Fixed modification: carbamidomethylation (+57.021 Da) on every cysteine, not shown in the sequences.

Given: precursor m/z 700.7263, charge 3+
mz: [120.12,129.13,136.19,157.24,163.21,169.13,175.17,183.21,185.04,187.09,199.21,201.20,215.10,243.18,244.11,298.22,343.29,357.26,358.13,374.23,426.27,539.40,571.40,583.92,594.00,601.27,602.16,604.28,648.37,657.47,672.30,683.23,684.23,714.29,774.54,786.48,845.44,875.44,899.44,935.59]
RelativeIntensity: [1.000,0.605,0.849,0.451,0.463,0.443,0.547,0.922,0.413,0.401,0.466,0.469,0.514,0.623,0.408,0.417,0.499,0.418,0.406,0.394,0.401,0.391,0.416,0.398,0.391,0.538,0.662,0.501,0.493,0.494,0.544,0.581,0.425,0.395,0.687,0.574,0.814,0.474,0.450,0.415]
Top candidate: IILQAPDDYLLAGIGDTLAK (tentative)
Precursor neutral mass: 2099.157 Da
Peak annotations:
y6: 604.28
y8: 774.54
y9: 845.44
b5: 539.40
a2: 199.21
Y immonium: 136.19

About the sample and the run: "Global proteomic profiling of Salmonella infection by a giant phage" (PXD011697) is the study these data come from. This one is from Salmonella phage SPN3US. The sample: material: cells; medium: M9CA medium with glucose. Protease for the digest: trypsin. Instrument: Orbitrap Fusion Lumos. MS2 resolution: low (0.5 m/z tolerance).